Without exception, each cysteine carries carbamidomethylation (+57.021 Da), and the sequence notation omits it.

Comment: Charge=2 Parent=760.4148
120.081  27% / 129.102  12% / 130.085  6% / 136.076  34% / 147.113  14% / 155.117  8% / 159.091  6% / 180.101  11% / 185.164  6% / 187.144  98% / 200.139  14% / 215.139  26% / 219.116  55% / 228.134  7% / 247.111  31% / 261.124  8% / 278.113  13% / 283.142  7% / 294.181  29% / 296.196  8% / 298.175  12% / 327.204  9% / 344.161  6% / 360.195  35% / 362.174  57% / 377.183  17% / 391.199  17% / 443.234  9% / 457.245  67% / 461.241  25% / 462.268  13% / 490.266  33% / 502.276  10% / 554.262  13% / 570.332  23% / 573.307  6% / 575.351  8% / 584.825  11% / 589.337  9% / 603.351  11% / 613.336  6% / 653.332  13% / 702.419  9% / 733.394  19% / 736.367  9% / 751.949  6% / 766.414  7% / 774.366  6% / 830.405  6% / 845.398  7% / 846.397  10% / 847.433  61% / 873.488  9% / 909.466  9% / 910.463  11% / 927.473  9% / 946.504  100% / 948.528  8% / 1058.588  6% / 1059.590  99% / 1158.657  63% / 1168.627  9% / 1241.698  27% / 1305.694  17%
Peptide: TLM(+15.99)VLVNYIYFK
Confidence: almost certain
Formula: C74H114N14O18S
Calculated monoisotopic mass: 1518.8156 Da
Precursor mass error: -0.4 ppm
Neutral mass: 1518.815 Da
Assigned peaks: 946.50 [y7+]; 1059.59 [y8+]; 187.14 [a2+]; 457.25 [y3+]; 1158.66 [y9+]; 847.43 [y6+]; 362.17 [b3+]; 219.12 [internal M(+15.99)V-CO]; 360.20 [internal LM(+15.99)V]; 136.08 [imm. Y]; 490.27 [internal LVNY]; 247.11 [internal M(+15.99)V]; 294.18 [y2+]; 120.08 [imm. F]; 1241.70 [y10-CH4SO+]; 215.14 [b2+]; 461.24 [b4+]; 570.33 [y4+]; 733.39 [y5+]; 391.20 [internal NYI]; 1305.69 [y10+]; 377.18 [internal VNY]; 147.11 [y1+]; 278.11 [internal NY]; 554.26 [internal NYIY]; 298.18 [b3-CH4SO+]; 129.10 [y1-H2O+]; 327.20 [internal LVN]; 443.23 [b4-H2O+]; 261.12 [internal LM(+15.99)]; 344.16 [b3-H2O+]; 130.09 [y1-NH3+]; 830.41 [y6-NH3+]

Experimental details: Protease for the digest: trypsin. Which instrument and fragmentation? Orbitrap Fusion and HCD.